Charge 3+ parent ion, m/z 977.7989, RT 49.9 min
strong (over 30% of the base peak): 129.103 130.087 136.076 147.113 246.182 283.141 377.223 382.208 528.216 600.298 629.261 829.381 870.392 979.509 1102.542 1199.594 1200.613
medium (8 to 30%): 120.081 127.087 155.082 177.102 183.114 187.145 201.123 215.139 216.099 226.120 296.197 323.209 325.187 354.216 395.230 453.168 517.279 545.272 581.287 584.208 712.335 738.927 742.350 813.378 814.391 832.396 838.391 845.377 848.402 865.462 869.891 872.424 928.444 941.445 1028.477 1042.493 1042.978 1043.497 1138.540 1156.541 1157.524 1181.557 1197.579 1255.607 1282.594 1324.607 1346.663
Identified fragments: 147.11 [y1], 246.18 [y2], 377.22 [y3], 528.22 [y4], 629.26 [y5], 742.35 [y6], 829.38 [y7], 928.44 [y8], 155.08 [b2], 283.14 [b3], 382.21 [b4], 545.27 [b5], 848.40 [b8], 129.10 [y1-H2O], 130.09 [y1-NH3], 1043.50 [b19-NH3²⁺], 127.09 [a2], 354.22 [a4], 517.28 [a5], 183.11 [internal SI-H2O], 187.15 [internal IT-CO], 201.12 [internal SI], 215.14 [internal IT], 216.10 [internal QS], 226.12 [internal PQ], 323.21 [internal PPK], 325.19 [internal PQV], 453.17 [internal SITC[+47.9847]], 712.34 [internal PPKEEM], 136.08 [Y immonium]
Peptide call: GPQVYTMAPPKEEMTQSQVSITC[+47.9847]MVK (high)
Modifications: trioxidation on C23
Share of listed intensity explained: 55%
Bonds covered: 13 of 25
Measured neutral mass: 2930.375 Da

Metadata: The sample was obtained from Homo sapiens. Anti-Flag immunoprecipitation with Flag peptide elution, SDS-PAGE with Coomassie staining, in-gel trypsin digestion (GluC for the kinase assay), LC-MS/MS on an Orbitrap Elite. Sample conditions: strain: BT-549; material: cells; genotype: Flag-STING expression; treatment: anti-Flag immunoprecipitation. Cleaved with trypsin. Spectra from LTQ Orbitrap Elite, fragmentation method HCD.